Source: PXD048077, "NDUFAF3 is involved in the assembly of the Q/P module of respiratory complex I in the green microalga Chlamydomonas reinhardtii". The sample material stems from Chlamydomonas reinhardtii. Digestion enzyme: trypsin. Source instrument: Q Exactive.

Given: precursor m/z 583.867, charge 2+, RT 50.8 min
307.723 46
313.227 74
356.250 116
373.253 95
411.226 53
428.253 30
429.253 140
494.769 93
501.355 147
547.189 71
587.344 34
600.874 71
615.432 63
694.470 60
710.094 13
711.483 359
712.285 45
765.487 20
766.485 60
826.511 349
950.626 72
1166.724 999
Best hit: GGIIDPLKVVR
Certainty: 99%
Competing matches: n/a
PTMs: none | Chemical formula: C53H95N15O14 | Calculated mass: 1165.7183 Da | Explained intensity: 72% | Backbone bonds with an ion: 5 of 10 | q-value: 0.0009 | Neutral mass: 1165.719 Da | Order taken from the database: G1-I4, V9-R11
Fragment ions:
  307.72 y5 2+
  356.25 y6 2+
  373.25 y3
  501.36 y4
  694.47 y6-NH3
  711.48 y6
  826.51 y7
  1166.72 p